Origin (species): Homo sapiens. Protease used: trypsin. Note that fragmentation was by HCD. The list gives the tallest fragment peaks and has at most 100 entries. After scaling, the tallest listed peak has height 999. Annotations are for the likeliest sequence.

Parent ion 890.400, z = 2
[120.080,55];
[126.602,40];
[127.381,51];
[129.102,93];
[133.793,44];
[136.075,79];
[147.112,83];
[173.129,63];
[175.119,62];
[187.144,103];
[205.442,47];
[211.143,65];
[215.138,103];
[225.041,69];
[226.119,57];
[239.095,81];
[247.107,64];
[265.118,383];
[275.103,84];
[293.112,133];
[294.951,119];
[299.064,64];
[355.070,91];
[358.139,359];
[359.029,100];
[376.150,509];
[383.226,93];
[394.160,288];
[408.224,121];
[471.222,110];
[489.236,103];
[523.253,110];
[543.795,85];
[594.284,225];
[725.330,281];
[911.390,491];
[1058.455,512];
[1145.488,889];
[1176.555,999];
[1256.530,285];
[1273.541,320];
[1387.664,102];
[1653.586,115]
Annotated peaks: y1 at 147.112 | y3 at 408.224 | y4 at 523.253 | y5 at 594.284 | y6 at 725.330 | y8 at 911.390 | y9 at 1058.455 | y10 at 1145.488 | y11 at 1273.541 | b2 at 293.112 | b3 at 394.160 | y1-H2O at 129.102 | y11-NH3 at 1256.530 | b2-H2O at 275.103 | b3-H2O at 376.150 | b4-H2O at 489.236 | a2 at 265.118 | int TL-CO at 187.144 | int TL at 215.138 | immonium F at 120.080 | immonium Y at 136.075
Match: EYTLQSFGEMADNFK
Confidence: 99%
Not ruled out: none
Molecular formula: C79H114N18O27S; Monoisotopic mass: 1778.7822 Da; Share of listed intensity explained: 65%; Protein's organism: Homo sapiens; Order taken from the database: E1-Y2, G8-E9, N13-F14